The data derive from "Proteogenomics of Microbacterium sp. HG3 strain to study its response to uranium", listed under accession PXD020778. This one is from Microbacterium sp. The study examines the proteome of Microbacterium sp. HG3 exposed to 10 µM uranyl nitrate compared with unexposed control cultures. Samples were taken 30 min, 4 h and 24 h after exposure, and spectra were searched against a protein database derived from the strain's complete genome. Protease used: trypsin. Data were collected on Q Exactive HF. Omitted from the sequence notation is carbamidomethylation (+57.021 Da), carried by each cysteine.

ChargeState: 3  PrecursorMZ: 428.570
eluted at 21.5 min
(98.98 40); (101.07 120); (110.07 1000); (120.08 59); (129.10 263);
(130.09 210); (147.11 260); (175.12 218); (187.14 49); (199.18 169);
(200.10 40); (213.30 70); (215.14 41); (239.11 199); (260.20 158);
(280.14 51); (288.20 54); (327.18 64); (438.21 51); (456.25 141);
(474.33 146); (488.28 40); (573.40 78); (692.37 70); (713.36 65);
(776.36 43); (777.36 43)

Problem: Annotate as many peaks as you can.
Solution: Imm-Q 101.07 | Imm-H 110.07 | y_1-H2O 129.10 | y_1-NH3 130.09 | y_1 147.11 | y_3++ 187.14 | int. AQ 200.10 | int. TI 215.14 | b_2 239.11 | y_2 260.20 | b_4 438.21 | y_4 474.33 | y_5 573.40

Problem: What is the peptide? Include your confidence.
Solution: HTAQDGTVTILK
Assignment confidence: confident

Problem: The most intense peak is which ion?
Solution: The m/z 110.07 peak is Imm-H, meaning the immonium ion of histidine.